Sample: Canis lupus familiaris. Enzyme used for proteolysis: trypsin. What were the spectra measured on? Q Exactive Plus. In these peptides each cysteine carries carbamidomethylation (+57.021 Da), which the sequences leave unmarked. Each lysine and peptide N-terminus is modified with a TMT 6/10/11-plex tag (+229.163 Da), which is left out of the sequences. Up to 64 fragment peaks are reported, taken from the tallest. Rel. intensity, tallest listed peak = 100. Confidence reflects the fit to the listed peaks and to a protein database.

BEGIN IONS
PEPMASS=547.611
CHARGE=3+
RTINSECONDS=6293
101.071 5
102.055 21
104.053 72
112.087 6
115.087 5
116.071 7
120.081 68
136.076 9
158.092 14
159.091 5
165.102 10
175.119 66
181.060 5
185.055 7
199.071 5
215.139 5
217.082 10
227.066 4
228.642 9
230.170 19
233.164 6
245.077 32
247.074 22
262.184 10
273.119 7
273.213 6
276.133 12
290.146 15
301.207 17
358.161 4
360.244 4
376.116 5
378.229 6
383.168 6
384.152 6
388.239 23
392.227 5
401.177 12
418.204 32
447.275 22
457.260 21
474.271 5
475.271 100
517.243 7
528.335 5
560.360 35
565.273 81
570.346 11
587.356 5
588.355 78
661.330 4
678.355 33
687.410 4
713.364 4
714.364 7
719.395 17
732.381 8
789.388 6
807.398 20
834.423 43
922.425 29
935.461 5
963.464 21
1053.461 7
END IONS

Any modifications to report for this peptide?
The answer is no.

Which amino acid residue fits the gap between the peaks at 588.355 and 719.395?
The observed gap, 131.040, agrees with the residue mass of methionine (M), 131.040.

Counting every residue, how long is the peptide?
Residue count: 12.

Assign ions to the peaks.
175.119 -> y1, 290.146 -> y2, 418.204 -> y3, 565.273 -> y4, 678.355 -> y5, 807.398 -> y6, 922.425 -> y7, 1053.461 -> y8, 301.207 -> b1, 388.239 -> b2, 475.271 -> b3, 588.355 -> b4, 719.395 -> b5, 834.423 -> b6, 963.464 -> b7, 158.092 -> y1-NH3, 273.119 -> y2-NH3, 401.177 -> y3-NH3, 661.330 -> y5-NH3, 789.388 -> y6-H2O, 457.260 -> b3-H2O, 570.346 -> b4-H2O, 273.213 -> a1, 360.244 -> a2, 447.275 -> a3, 560.360 -> a4, 217.082 -> int DE-CO, 227.066 -> int DE-H2O, 245.077 -> int DE, 247.074 -> int MD, 276.133 -> int FQ, 358.161 -> int DEL, 376.116 -> int MDE, 101.071 -> imm. Q, 102.055 -> imm. E, 104.053 -> imm. M, 112.087 -> imm. R-NH3, 120.081 -> imm. F, 230.170 -> tag ion

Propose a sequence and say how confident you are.
ASSIMDELFQDR
Probability: 99%

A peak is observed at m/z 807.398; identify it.
m/z 807.398 is identified as y6, representing the last 6 residues (ELFQDR), charge 1+.

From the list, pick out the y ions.
y1, y2, y3, y4, y5, y6, y7 and y8.

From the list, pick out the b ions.
b1, b2, b3, b4, b5, b6 and b7.

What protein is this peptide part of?
Clusterin (CLU, P25473), residues 183 to 194.